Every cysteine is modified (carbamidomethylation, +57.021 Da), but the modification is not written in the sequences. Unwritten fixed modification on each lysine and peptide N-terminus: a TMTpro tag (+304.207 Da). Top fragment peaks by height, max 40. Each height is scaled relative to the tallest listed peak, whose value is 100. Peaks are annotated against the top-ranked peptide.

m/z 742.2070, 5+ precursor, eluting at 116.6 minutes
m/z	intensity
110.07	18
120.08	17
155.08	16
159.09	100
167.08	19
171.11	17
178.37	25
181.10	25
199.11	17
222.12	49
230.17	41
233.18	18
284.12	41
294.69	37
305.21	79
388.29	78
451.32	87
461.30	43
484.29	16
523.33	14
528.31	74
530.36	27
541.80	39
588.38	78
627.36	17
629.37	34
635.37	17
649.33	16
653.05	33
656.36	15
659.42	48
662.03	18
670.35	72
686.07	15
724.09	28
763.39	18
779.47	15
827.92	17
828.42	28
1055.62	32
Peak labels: {"451.32": "y1 +K", "588.38": "y2 +H", "294.69": "y2²⁺", "659.42": "y3 +A", "1055.62": "y7", "528.31": "y7²⁺", "627.36": "y9²⁺ +PT", "662.03": "b10³⁺", "284.12": "int PGE", "110.07": "immonium H", "120.08": "immonium F", "159.09": "immonium W", "305.21": "cleaved tag"}
What it could be:
1. KGS(+79.97)KVGDFGDAVNWPTPGEIAHK (prob. 85%)
PTMs: phosphorylation on S3
Calculated mass: 3706.0026 Da
Intensity explained: 46%
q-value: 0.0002
Protein: La-related protein 1 (Larp1, Q6ZQ58)
Location: 136-158
Precursor neutral mass: 3705.999 Da
Order not shown by the fragments: K1-D10, A11-W14, P15-T16, P17-I20

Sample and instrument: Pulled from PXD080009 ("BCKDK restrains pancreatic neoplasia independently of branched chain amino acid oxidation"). The specimen is from Mus musculus. Recorded for this sample: material: pancreas tissue; extract: phosphopeptide enrichment (Fe-NTA). The proteins had been digested by trypsin. Fragmentation by HCD; spectra measured on Orbitrap Fusion Lumos.